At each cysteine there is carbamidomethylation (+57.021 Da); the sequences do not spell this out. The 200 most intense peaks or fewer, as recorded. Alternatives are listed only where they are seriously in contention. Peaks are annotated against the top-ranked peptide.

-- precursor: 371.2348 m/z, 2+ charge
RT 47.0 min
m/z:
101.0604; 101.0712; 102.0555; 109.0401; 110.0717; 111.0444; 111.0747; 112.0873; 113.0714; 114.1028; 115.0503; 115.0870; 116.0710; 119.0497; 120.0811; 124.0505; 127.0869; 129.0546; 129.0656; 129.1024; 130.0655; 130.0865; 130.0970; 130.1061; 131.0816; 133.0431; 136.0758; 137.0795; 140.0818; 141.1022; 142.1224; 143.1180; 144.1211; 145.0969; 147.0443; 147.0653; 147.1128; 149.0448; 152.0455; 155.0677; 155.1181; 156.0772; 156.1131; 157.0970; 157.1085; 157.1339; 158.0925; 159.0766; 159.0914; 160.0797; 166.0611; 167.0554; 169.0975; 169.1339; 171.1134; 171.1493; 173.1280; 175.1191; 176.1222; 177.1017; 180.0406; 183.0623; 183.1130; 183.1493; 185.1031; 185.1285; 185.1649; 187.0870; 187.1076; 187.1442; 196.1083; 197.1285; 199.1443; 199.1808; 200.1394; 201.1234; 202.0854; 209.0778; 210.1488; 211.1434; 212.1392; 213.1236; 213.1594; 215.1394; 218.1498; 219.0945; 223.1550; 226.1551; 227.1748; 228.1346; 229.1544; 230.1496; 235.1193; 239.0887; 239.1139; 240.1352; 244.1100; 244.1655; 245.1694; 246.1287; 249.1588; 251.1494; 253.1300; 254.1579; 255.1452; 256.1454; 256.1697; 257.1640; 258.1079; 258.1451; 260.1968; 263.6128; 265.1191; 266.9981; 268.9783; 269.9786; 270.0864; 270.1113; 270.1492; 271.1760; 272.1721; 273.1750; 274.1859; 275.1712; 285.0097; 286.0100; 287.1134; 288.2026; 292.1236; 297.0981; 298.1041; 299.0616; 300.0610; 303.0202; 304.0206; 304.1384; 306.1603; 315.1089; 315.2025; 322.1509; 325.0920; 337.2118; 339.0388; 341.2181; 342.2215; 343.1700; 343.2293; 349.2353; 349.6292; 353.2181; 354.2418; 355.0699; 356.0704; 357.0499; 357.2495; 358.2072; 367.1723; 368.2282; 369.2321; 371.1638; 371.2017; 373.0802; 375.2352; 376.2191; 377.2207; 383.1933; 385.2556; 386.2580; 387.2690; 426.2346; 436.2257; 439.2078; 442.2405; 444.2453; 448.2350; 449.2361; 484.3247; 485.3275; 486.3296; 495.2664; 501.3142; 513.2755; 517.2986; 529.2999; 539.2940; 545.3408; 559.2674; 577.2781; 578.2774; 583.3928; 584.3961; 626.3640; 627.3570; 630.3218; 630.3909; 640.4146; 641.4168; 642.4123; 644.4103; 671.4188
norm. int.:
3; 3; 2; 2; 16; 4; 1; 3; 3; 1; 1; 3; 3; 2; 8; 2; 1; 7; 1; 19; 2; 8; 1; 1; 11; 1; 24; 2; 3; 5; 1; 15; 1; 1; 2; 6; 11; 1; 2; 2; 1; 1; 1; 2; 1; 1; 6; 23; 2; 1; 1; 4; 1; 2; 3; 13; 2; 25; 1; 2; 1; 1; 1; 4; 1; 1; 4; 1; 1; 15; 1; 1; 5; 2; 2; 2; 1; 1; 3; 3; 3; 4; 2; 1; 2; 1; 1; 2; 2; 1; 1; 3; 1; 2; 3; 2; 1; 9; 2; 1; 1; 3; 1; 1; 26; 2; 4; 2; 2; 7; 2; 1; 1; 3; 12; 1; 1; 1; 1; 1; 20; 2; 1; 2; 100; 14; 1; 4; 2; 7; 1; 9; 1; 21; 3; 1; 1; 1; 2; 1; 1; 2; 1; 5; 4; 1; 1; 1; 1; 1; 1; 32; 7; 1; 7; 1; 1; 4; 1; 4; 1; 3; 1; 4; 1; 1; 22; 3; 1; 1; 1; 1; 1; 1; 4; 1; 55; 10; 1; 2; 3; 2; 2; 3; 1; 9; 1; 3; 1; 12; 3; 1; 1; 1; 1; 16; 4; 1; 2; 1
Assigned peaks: 175.1191 (y1), 272.1721 (y2), 385.2556 (y3), 484.3247 (y4), 583.3928 (y5), 640.4146 (y6), 159.0766 (b2), 258.1451 (b3), 157.1085 (y1-H2O), 158.0925 (y1-NH3), 255.1452 (y2-NH3), 368.2282 (y3-NH3), 240.1352 (b3-H2O), 131.0816 (a2), 230.1496 (a3), 112.0873 (R-NH3 immonium), 160.0797 (b2 iso1), 176.1222 (y1 iso1), 273.1750 (y2 iso1), 369.2321 (y3-NH3 iso1), 386.2580 (y3 iso1), 485.3275 (y4 iso1), 486.3296 (y4 iso2), 584.3961 (y5 iso1), 641.4168 (y6 iso1)
Rank 1: TGVVLPR - 0.99
Elemental formula: C33H60N10O9; Calculated mass: 740.4545 Da; Backbone bonds with an ion: 6 of 6; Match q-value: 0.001; Cleavage: one end was not made by the enzyme

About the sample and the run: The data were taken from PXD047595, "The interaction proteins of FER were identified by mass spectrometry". The sample was prepared from Arabidopsis thaliana. Bead-bound IP proteins denatured in GdmCl, filter-aided (10 kDa) trypsin digestion, C18 StageTip desalting; nano-LC C18 90 min gradient on Q Exactive Plus, top-20 DDA HCD. Conditions of this sample: genotype: FER-GFP transgenic; treatment: FER-GFP pull-down. The protein sample was treated with trypsin for digestion. Acquisition details: instrument Q Exactive Plus, fragmentation HCD.